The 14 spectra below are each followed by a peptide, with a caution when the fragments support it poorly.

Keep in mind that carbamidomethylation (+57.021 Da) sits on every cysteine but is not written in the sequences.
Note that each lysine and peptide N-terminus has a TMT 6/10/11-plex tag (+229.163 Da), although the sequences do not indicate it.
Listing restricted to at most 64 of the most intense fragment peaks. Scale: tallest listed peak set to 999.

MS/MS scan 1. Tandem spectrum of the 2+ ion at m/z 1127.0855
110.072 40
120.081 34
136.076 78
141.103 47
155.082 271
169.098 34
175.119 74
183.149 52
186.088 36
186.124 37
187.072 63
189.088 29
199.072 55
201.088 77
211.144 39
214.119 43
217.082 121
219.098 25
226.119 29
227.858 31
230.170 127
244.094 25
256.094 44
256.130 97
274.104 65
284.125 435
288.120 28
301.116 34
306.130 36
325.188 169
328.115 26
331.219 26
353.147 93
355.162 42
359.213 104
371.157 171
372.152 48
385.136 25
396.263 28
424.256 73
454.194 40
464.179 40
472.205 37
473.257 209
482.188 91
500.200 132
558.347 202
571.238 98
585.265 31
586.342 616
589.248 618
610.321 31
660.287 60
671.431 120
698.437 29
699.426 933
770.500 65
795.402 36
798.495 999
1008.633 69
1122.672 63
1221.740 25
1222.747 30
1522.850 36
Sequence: ENLIVPINVGENAAPGESEA selected as M+1, probability 98%
Cleavages seen: 12 of 19
Protein: MOB kinase activator-like 4 (Mob4, Q7K0E3)
Organism: Drosophila melanogaster
Order not fixed by the main ion series: P6-I7, G10-A13, P15-E17, E19-A20
What each peak is: 141.103 int(AP-CO) | 155.082 int(PG) | 169.098 int(AP) | 183.149 int(PI-CO) | 186.088 int(NA) | 186.124 int(NV-CO) | 187.072 int(GE) | 189.088 int(ES-CO) | 199.072 int(ES-H2O) | 201.088 y2-H2O | 211.144 int(PI) | 214.119 int(NV) | 217.082 int(ES) | 219.098 y2 | 226.119 int(APG) | 230.170 intact tag | 244.094 int(EN) | 256.094 int(GES-H2O) | 274.104 int(GES) | 284.125 int(PGE) | 288.120 y3-H2O | 301.116 int(GEN) | 306.130 y3 | 325.188 int(PIN) | 331.219 a1 | 355.162 int(APGE) | 359.213 b1 | 371.157 int(PGES) | 372.152 int(GENA) | 424.256 int(VPIN) | 473.257 b2 | 500.200 int(PGESE) | 558.347 a3 | 571.238 y6-H2O | 586.342 b3 | 589.248 y6 | 610.321 int(PINVGE) | 660.287 y7 | 671.431 a4 | 699.426 b4 | 770.500 a5 | 798.495 b5 | 1008.633 b7 | 1122.672 b8 | 1221.740 b9 | 1222.747 b9 13C

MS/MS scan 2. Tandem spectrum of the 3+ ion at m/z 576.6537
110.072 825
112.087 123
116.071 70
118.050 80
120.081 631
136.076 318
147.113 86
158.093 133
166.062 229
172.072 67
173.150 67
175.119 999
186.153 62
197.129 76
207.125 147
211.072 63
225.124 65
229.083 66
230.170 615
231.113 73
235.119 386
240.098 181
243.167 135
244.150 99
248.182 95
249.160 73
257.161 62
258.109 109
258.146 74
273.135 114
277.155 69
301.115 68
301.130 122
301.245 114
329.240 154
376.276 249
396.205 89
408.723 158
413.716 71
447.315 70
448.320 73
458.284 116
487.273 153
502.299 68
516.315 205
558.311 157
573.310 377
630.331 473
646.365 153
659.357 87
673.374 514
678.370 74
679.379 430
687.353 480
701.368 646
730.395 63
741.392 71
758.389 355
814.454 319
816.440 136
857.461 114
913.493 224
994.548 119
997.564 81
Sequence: VEDGALPHYLLDR selected as M+1, probability 90%
Cleavages seen: 10 of 12
Protein: Ribosome biogenesis protein NSA2 homolog (Ip259, O76994)
Organism: Drosophila melanogaster
Order not fixed by the main ion series: L10-D12
What each peak is: 110.072 immonium H | 112.087 immonium R-NH3 | 136.076 immonium Y | 158.093 y1-NH3 | 175.119 y1 | 207.125 int(PH-CO) | 230.170 intact tag | 235.119 int(PH) | 249.160 int(YL-CO) | 273.135 int(HY-CO) | 277.155 int(YL) | 301.130 int(HY) | 301.245 a1 | 329.240 b1 | 408.723 y6^2 | 458.284 b2 | 516.315 y4 | 573.310 b3 | 630.331 b4 | 673.374 a5 | 679.379 y5 | 701.368 b5 | 814.454 b6 | 816.440 y6 | 913.493 y7

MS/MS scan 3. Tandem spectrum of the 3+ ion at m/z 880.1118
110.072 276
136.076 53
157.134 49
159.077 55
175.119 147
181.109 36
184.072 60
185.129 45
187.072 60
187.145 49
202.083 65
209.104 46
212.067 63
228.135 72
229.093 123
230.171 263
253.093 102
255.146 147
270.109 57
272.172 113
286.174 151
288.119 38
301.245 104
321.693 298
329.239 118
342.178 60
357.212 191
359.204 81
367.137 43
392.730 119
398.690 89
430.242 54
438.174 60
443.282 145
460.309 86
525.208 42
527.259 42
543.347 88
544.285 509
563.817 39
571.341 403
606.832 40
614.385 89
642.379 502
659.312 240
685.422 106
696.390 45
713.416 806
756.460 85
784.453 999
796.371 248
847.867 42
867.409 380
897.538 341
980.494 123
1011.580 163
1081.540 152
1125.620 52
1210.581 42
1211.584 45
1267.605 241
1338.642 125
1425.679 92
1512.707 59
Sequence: VNQAAALNNSSAGETLAHDNASPR selected as M+1, probability 99%
Cleavages seen: 23 of 23
Protein: Nuclear receptor binding SET domain protein (NSD, Q8MT36)
Organism: Drosophila melanogaster
Order not fixed by the main ion series: none
What each peak is: 110.072 immonium H | 157.134 int(AL-CO) | 159.077 int(SA) | 175.119 y1 | 181.109 int(AH-CO) | 184.072 int(NS-H2O) | 185.129 int(AL) | 187.072 int(GE) | 202.083 int(NS) | 209.104 int(AH) | 228.135 int(LN) | 229.093 int(NN) | 230.171 intact tag | 253.093 int(HD) | 255.146 y2-NH3 | 270.109 int(GET-H2O) | 272.172 y2 | 288.119 int(GET) | 301.245 a1 | 329.239 b1 | 342.178 y3-NH3 | 359.204 y3 | 367.137 int(HDN) | 398.690 y7^2 | 430.242 y4 | 438.174 int(AHDN) | 443.282 b2 | 527.259 y5-NH3 | 543.347 a3 | 544.285 y5 | 571.341 b3 | 614.385 a4 | 642.379 b4 | 659.312 y6 | 685.422 a5 | 696.390 b5-NH3 | 713.416 b5 | 756.460 a6 | 784.453 b6 | 796.371 y7 | 867.409 y8 | 897.538 b7 | 980.494 y9 | 1011.580 b8 | 1081.540 y10 | 1125.620 b9 | 1210.581 y11 | 1211.584 y11 13C | 1267.605 y12 | 1338.642 y13 | 1425.679 y14 | 1512.707 y15

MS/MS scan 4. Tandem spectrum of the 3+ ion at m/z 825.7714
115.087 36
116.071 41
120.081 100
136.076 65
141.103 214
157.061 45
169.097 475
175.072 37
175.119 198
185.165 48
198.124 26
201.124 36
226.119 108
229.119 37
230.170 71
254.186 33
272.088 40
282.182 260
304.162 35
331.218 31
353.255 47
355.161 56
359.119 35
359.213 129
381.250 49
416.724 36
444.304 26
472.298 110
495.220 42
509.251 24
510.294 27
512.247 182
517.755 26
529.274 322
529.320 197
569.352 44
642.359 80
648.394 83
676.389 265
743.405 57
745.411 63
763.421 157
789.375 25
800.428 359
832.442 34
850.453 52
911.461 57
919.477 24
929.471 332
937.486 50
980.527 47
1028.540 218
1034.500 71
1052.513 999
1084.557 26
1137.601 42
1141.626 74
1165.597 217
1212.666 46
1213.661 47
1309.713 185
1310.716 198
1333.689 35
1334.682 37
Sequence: ELGFSSSDIPALVEGTLPQER selected as M+1, probability 99%
Cleavages seen: 19 of 20
Order not fixed by the main ion series: P18-Q19
What each peak is: 120.081 immonium F | 141.103 int(PA-CO) | 157.061 int(SS-H2O) | 169.097 int(PA) | 175.072 int(SS) | 175.119 y1 | 198.124 int(PQ-CO) | 201.124 int(DI-CO) | 226.119 int(PQ) | 229.119 int(DI) | 230.170 intact tag | 282.182 int(IPA) | 304.162 y2 | 331.218 a1 | 355.161 int(PQE) | 359.213 b1 | 381.250 int(PALV) | 444.304 a2 | 472.298 b2 | 510.294 int(PALVE) | 512.247 y4-NH3 | 529.274 y4 | 529.320 b3 | 642.359 y5 | 648.394 a4 | 676.389 b4 | 743.405 y6 | 745.411 b5-H2O | 763.421 b5 | 800.428 y7 | 832.442 b6-H2O | 850.453 b6 | 911.461 y8-H2O | 919.477 b7-H2O | 929.471 y8 | 937.486 b7 | 1028.540 y9 | 1034.500 b8-H2O | 1052.513 b8 | 1137.601 a9 | 1141.626 y10 | 1165.597 b9 | 1212.666 y11 | 1213.661 y11 13C | 1309.713 y12 | 1310.716 y12 13C | 1333.689 b11 | 1334.682 b11 13C

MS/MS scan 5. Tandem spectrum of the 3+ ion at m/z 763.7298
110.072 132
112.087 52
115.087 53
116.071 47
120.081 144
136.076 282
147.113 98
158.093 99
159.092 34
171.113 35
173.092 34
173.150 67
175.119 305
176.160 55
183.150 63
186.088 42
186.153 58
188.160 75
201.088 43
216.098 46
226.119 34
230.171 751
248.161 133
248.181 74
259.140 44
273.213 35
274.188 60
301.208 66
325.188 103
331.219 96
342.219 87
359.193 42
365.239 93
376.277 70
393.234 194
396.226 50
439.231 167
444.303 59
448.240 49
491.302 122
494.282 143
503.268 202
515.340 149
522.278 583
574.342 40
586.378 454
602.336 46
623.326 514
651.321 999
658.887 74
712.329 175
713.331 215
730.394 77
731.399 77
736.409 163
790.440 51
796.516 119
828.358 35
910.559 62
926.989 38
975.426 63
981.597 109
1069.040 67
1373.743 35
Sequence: ASDVQIKDFN[+0.9840]GTDYTR, probability 65% / other, probability 35%
What each peak is: 112.087 immonium R-NH3 | 120.081 immonium F | 136.076 immonium Y | 158.093 y1-NH3 | 175.119 y1 | 230.171 intact tag | 259.140 y2-NH3 | 273.213 a1 | 301.208 b1 | 439.231 y3 | 503.268 b3 | 574.342 a4 | 602.336 b4 | 712.329 y6 | 730.394 b5

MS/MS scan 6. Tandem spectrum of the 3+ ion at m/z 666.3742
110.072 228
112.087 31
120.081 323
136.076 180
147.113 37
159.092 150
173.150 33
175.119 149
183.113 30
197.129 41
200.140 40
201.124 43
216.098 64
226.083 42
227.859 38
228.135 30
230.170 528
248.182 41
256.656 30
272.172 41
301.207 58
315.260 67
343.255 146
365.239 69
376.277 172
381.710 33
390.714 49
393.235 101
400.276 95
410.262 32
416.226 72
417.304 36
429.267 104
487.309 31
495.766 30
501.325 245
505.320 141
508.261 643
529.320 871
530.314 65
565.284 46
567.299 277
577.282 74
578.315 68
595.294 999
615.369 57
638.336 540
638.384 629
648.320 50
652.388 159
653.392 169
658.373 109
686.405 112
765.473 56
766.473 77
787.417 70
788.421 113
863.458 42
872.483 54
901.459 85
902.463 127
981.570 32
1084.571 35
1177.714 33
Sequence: AQTQENLSQLFEK selected as M+3, probability 90%
Cleavages seen: 10 of 12
Order not fixed by the main ion series: L7-Q9
What each peak is: 120.081 immonium F | 230.170 intact tag | 301.207 b1 | 376.277 y1 | 429.267 b2 | 487.309 y2-H2O | 505.320 y2 | 530.314 b3 | 652.388 y3 | 653.392 y3 13C | 658.373 b4 | 765.473 y4 | 766.473 y4 13C | 787.417 b5 | 788.421 b5 13C | 901.459 b6 | 902.463 b6 13C

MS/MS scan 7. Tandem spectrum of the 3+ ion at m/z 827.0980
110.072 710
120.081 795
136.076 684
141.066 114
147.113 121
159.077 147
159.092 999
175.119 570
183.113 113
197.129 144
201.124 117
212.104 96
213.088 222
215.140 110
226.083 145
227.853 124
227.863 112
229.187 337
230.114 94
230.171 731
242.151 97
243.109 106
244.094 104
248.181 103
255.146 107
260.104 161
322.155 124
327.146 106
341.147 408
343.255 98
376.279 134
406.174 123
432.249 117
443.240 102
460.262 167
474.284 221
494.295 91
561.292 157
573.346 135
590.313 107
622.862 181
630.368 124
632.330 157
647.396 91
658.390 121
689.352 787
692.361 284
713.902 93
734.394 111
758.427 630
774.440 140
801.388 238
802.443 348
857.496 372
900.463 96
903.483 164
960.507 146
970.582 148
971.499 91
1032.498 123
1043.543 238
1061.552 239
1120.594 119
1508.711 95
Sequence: TELGQVIAGTFCAVPDDWLR selected as M+2, probability 99%
Cleavages seen: 11 of 19
Order not fixed by the main ion series: T1-E2, A8-C12, P15-D17, W18-L19
What each peak is: 120.081 immonium F | 159.092 immonium W | 175.119 y1 | 212.104 int(AGT-H2O) | 230.114 int(AGT) | 230.171 intact tag | 242.151 int(IAG) | 460.262 b2 | 474.284 y3 | 573.346 b3 | 630.368 b4 | 758.427 b5 | 801.388 y6 | 857.496 b6 | 900.463 y7 | 970.582 b7 | 971.499 y8

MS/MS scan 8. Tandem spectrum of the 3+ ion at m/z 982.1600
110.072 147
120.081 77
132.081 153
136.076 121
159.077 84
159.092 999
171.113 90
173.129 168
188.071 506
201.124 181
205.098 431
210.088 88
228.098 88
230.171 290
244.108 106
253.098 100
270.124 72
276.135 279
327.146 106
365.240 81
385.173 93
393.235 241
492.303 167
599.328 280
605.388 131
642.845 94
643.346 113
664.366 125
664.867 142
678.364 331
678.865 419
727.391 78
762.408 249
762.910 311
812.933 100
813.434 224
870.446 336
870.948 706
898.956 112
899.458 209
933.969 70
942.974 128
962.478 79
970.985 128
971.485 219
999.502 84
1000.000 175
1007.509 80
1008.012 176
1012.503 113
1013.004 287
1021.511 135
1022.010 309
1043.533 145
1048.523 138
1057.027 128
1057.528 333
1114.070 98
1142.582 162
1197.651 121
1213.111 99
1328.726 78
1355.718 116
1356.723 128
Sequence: YVLTGRYDSAPATDGSGTALGWTVAW, probability 99%
Cleavages seen: 15 of 25
Protein: Streptavidin (P22629)
Organism: Streptomyces avidinii
Order not fixed by the main ion series: T4-D8, P11-A12, S16-G17, L20-V24
What each peak is: 136.076 immonium Y | 159.077 int(TG) | 159.092 immonium W | 171.113 int(LG) | 173.129 int(TV-CO) | 201.124 int(TV) | 205.098 y1 | 230.171 intact tag | 244.108 int(GW) | 276.135 y2 | 365.240 a1 | 385.173 int(PATD) | 393.235 b1 | 492.303 b2 | 599.328 b8^2 | 605.388 b3 | 642.845 b9^2 | 643.346 b9^2 13C | 678.364 b10^2 | 678.865 b10^2 13C | 762.408 b12^2 | 762.910 b12^2 13C | 812.933 b13^2 | 870.446 b14^2 | 898.956 b15^2 | 899.458 b15^2 13C | 962.478 b17-NH3^2 | 970.985 b17^2 | 971.485 b17^2 13C | 1012.503 b18-H2O^2 | 1021.511 b18^2 | 1022.010 b18^2 13C | 1043.533 y10-H2O | 1057.027 b19^2 | 1197.651 b8 | 1355.718 b10 | 1356.723 b10 13C

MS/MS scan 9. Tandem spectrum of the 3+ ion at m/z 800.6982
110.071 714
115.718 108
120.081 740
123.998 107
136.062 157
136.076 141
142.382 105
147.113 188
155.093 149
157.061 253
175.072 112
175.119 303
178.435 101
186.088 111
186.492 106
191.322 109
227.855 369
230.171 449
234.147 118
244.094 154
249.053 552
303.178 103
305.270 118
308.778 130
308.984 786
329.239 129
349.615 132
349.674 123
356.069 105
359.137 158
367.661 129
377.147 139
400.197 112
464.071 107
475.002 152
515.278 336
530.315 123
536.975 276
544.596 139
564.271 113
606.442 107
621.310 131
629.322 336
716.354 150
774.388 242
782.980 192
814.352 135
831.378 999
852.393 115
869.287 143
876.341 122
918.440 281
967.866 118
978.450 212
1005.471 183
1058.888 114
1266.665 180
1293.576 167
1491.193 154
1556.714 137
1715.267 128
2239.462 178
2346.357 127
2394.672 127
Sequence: GGGNNSDFQGGSSSSGGGGSVNQR selected as M+1, probability 90%
Cleavages seen: 11 of 23
Order not fixed by the main ion series: G1-N4, G10-S13, S15-G16, G17-N22
What each peak is: 120.081 immonium F | 175.119 y1 | 230.171 intact tag | 303.178 y2 | 400.197 y3-NH3 | 515.278 b4 | 629.322 b5 | 716.354 b6 | 774.388 y8 | 814.352 b7-NH3 | 831.378 b7 | 918.440 y10 | 978.450 b8 | 1005.471 y11 | 1293.576 y15

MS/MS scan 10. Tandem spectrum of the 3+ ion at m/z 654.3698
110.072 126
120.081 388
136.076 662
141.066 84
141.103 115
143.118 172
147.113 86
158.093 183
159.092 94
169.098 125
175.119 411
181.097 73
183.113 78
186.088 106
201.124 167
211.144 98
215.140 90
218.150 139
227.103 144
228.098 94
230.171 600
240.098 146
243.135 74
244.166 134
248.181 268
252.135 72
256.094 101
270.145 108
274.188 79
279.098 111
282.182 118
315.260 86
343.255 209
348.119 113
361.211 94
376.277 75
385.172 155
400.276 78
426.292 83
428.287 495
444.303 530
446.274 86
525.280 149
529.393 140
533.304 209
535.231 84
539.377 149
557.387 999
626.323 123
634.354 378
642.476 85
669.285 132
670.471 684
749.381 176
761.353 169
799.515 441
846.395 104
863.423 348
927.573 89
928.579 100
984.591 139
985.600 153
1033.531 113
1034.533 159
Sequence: LTLLEQGLNDTSATVR selected as M+1, probability 99%
Cleavages seen: 14 of 15
Protein: Chromosome associated protein G, isoform F (Cap-G, A1Z987)
Organism: Drosophila melanogaster
Order not fixed by the main ion series: A13-T14
What each peak is: 158.093 y1-NH3 | 175.119 y1 | 183.113 int(TV-H2O) | 186.088 int(QG) | 201.124 int(TV) | 215.140 int(TL) | 230.171 intact tag | 243.135 int(LE) | 274.188 y2 | 315.260 a1 | 343.255 b1 | 426.292 b2-H2O | 444.303 b2 | 446.274 y4 | 529.393 a3 | 533.304 y5 | 539.377 b3-H2O | 557.387 b3 | 634.354 y6 | 642.476 a4 | 670.471 b4 | 749.381 y7 | 799.515 b5 | 846.395 y8-NH3 | 863.423 y8 | 927.573 b6 | 928.579 b6 13C | 984.591 b7 | 985.600 b7 13C | 1033.531 y10 | 1034.533 y10 13C

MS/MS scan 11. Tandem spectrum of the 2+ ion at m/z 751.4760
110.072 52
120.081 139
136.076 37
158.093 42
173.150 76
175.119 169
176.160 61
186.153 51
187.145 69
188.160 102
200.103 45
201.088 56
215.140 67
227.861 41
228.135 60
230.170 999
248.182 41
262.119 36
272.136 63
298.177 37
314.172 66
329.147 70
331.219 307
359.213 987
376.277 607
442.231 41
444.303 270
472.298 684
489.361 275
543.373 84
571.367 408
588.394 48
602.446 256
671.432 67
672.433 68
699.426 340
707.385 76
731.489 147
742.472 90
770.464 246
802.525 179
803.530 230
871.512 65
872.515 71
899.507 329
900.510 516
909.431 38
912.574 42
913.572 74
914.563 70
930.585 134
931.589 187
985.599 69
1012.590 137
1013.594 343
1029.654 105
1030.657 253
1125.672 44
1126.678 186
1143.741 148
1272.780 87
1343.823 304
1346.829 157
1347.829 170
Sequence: EIVQAELIK selected as M+1, probability 99%
Cleavages seen: 8 of 8
Protein: Large ribosomal subunit protein mL46 (mRpL46, Q9W086)
Organism: Drosophila melanogaster
Order not fixed by the main ion series: none
What each peak is: 200.103 int(QA) | 201.088 int(AE) | 228.135 int(VQ) | 230.170 intact tag | 314.172 int(AEL) | 329.147 int(QAE) | 331.219 a1 | 359.213 b1 | 376.277 y1 | 442.231 int(QAEL) | 444.303 a2 | 472.298 b2 | 489.361 y2 | 543.373 a3 | 571.367 b3 | 602.446 y3 | 671.432 a4 | 672.433 a4 13C | 699.426 b4 | 731.489 y4 | 742.472 a5 | 770.464 b5 | 802.525 y5 | 803.530 y5 13C | 871.512 a6 | 872.515 a6 13C | 899.507 b6 | 900.510 b6 13C | 912.574 y6-H2O | 913.572 y6-H2O 13C | 930.585 y6 | 931.589 y6 13C | 1012.590 b7 | 1013.594 b7 13C | 1029.654 y7 | 1030.657 y7 13C | 1125.672 b8 | 1126.678 b8 13C

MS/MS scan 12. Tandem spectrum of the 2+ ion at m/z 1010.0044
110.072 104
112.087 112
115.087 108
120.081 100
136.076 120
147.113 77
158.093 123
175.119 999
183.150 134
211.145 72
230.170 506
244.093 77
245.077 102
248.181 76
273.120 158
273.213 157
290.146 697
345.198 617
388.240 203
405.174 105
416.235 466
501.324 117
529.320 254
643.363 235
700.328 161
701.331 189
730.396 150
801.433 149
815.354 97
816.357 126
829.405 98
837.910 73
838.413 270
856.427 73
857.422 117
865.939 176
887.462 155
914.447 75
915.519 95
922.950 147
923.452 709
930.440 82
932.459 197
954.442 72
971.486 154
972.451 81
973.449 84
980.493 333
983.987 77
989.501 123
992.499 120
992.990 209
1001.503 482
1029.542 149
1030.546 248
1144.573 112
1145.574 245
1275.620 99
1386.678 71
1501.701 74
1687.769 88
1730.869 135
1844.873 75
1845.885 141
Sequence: DALNSALDDELARDDR selected as M+1, probability 99%
Cleavages seen: 11 of 15
Protein: Pyruvate dehydrogenase E1 component subunit beta, mitochondrial (Pdhb, Q7K5K3)
Organism: Drosophila melanogaster
Order not fixed by the main ion series: L7-D8, E10-R13
What each peak is: 112.087 immonium R-NH3 | 158.093 y1-NH3 | 175.119 y1 | 230.170 intact tag | 245.077 int(DE) | 273.120 y2-NH3 | 290.146 y2 | 345.198 b1 | 388.240 a2 | 405.174 y3 | 416.235 b2 | 501.324 a3 | 529.320 b3 | 643.363 b4 | 730.396 b5 | 801.433 b6 | 856.427 y7-H2O | 857.422 y7-H2O 13C | 1029.542 b8 | 1030.546 b8 13C | 1144.573 b9 | 1145.574 b9 13C

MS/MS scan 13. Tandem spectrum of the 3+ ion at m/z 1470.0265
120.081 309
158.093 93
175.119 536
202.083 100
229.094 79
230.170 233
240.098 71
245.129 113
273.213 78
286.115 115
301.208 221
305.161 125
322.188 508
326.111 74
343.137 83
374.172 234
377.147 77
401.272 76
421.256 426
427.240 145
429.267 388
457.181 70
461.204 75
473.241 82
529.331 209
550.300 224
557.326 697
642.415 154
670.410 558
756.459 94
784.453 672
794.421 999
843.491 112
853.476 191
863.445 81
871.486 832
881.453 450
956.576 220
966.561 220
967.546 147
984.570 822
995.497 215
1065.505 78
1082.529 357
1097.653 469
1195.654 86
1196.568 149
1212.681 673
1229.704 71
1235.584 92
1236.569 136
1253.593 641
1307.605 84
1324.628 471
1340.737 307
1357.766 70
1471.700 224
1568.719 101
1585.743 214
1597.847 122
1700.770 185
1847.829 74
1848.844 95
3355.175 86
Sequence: AQQLNSLLDQQEGFGGGGGGNNSTFDNFAGNSNSPFEVFR selected as M+1, probability 95%
Cleavages seen: 26 of 39
Order not fixed by the main ion series: Q11-E12, G13-T24, P35-F36
What each peak is: 120.081 immonium F | 158.093 y1-NH3 | 175.119 y1 | 202.083 int(NS) | 229.094 int(NN) | 230.170 intact tag | 245.129 int(PF) | 273.213 a1 | 286.115 int(GNN) | 301.208 b1 | 305.161 y2-NH3 | 322.188 y2 | 343.137 int(GGNN) | 374.172 int(PFE) | 377.147 int(FDN) | 401.272 a2 | 421.256 y3 | 429.267 b2 | 461.204 int(SPFE) | 473.241 int(PFEV) | 529.331 a3 | 550.300 y4 | 557.326 b3 | 642.415 a4 | 670.410 b4 | 756.459 a5 | 784.453 b5 | 794.421 y6 | 843.491 a6 | 853.476 b6-H2O | 863.445 y7-H2O | 871.486 b6 | 881.453 y7 | 956.576 a7 | 966.561 b7-H2O | 967.546 b7-NH3 | 984.570 b7 | 995.497 y8 | 1065.505 y9-NH3 | 1082.529 y9 | 1097.653 b8 | 1195.654 b9-NH3 | 1196.568 y10 | 1212.681 b9 | 1235.584 y11-H2O | 1236.569 y11-NH3 | 1253.593 y11 | 1307.605 y12-NH3 | 1324.628 y12 | 1340.737 b10 | 1471.700 y13 | 1568.719 y14-NH3 | 1585.743 y14 | 1597.847 b12 | 1700.770 y15 | 1847.829 y16 | 1848.844 y16 13C

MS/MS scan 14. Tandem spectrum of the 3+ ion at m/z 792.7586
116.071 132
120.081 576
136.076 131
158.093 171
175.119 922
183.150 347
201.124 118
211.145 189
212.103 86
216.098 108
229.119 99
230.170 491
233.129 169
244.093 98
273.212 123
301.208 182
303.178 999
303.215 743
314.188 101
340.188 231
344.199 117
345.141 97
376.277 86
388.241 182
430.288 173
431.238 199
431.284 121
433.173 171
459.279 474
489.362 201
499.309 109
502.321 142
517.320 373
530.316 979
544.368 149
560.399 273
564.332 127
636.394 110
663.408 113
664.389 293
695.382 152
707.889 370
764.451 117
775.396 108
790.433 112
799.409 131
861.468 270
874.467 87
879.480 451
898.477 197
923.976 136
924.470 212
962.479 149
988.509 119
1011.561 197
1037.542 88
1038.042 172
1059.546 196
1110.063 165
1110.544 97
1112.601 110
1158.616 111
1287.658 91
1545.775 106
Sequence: ASAAPYGDGTEVLVERLDGAR, probability 90%
Cleavages seen: 10 of 20
Protein: SD19268p (Dmel\CG8778, A1Z934)
Organism: Drosophila melanogaster
Order not fixed by the main ion series: P5-Y6, G7-D8, G9-E11, V12-E15, R16-D18, G19-A20
What each peak is: 136.076 immonium Y | 158.093 y1-NH3 | 175.119 y1 | 201.124 int(EV-CO) | 229.119 int(EV) | 230.170 intact tag | 244.093 int(DGA) | 273.212 a1 | 301.208 b1 | 303.178 y3 | 344.199 y6^2 | 388.241 b2 | 431.284 a3 | 433.173 int(PYGD) | 459.279 b3 | 502.321 a4 | 530.316 b4 | 564.332 y10^2 | 707.889 y13^2 | 790.433 b6 | 799.409 y7-NH3 | 898.477 y8-NH3 | 923.976 y17^2 | 924.470 y17^2 13C | 962.479 b8 | 1011.561 y9-NH3 | 1037.542 b18^2 | 1038.042 b18^2 13C

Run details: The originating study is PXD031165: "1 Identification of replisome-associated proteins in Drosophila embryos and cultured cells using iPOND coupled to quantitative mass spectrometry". The sample was prepared from Drosophila melanogaster. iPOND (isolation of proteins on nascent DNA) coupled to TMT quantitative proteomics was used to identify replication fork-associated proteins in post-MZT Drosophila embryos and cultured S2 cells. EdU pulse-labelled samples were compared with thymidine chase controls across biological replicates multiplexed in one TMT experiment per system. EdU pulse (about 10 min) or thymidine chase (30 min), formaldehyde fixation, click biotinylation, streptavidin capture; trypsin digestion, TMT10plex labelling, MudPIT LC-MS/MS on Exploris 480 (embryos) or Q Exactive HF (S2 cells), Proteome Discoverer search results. Recorded for this sample: extract: iPOND streptavidin pull-down of EdU-labelled nascent chromatin; multiplexed conditions: EdU pulse and thymidine chase replicates. Digestion was done with trypsin. Frag. method: HCD.